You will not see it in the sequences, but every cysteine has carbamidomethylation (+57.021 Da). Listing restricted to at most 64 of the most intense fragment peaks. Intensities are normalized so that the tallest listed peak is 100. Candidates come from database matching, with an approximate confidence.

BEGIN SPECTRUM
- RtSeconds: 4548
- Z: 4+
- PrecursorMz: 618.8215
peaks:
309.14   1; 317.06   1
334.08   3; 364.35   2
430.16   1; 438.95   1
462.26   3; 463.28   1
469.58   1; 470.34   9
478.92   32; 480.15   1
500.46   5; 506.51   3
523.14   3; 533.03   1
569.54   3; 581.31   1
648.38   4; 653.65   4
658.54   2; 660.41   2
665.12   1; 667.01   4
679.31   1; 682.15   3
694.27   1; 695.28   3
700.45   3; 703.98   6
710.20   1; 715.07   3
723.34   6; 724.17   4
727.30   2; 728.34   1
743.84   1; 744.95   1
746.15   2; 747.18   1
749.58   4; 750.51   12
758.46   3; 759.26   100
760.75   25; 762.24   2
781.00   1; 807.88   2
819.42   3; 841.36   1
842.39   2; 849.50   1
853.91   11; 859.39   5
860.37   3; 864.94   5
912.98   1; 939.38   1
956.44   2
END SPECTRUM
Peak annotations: b12 2+ (759.26), y9 2+ (478.92), b11 2+ (723.34), y8 (859.39), y6 (648.38), b10 2+ (667.01), y8 M+1 (860.37), y4 (462.26), y8-NH3 (842.39), y7 (762.24), y4 M+1 (463.28)
Interpretation: QVQIWRRSYDIAPPNGESLKD 99%
Modified residues: none
Elemental formula: C109H170N32O34
Calculated mass: 2471.2557 Da
Mass error: +0.5 ppm
Share of listed intensity explained: 51%
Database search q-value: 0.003
From protein: Phosphoglycerate mutase (gpm1, P36623)
Taxon: Schizosaccharomyces pombe
Neutral mass: 2471.257 Da
Order not fixed by the main ion series: Q1-D10, G16-E17, S18-D21

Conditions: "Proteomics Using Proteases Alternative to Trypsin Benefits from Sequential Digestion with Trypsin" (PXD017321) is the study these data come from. Sample origin: Schizosaccharomyces pombe OY26. Sample details: strain: oy26; material: whole cell lysate; extract: in-gel digest with GluC. The digestion used Glu-C. Fragmentation by CID; spectra measured on LTQ Orbitrap Elite. The fragment scans are low resolution (about ±0.5 m/z).